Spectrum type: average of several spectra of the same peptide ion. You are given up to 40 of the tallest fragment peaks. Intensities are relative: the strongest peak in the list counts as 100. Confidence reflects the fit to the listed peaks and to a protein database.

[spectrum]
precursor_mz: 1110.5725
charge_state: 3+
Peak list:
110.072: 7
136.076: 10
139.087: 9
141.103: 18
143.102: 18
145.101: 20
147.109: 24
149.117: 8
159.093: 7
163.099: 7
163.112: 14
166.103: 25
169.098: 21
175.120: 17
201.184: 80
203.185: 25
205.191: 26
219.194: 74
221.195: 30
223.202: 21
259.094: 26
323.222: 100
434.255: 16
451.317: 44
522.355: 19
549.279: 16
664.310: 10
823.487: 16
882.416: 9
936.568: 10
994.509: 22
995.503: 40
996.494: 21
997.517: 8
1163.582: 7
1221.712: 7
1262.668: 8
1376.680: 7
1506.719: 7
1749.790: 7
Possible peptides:
1) [+304.2054]-EN[+0.9840]N[+0.9840]FALPAVNC[+57.0215]VGTDSIN[+0.9840]AVLETAAK[+304.2054] (prob. 95%)
Modified residues: an iTRAQ 8-plex tag on the N-terminus, deamidation on N2, deamidation on N3, carbamidomethylation on C11, deamidation on N18 and an iTRAQ 8-plex tag on K26; Molecular formula: C130[13C]14H233N35[15N]2O50S; Cleavages seen: 13 of 25
What each peak is: [(434.255, "b1"), (451.317, "y1"), (522.355, "y2"), (549.279, "b2"), (664.310, "b3"), (823.487, "y5"), (882.416, "b5"), (936.568, "y6"), (995.503, "b6"), (996.494, "b6 13C"), (1163.582, "b8"), (1221.712, "y9"), (1262.668, "b9"), (1376.680, "b10")]

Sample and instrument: Source organism: Escherichia coli. Fragmentation type: HCD.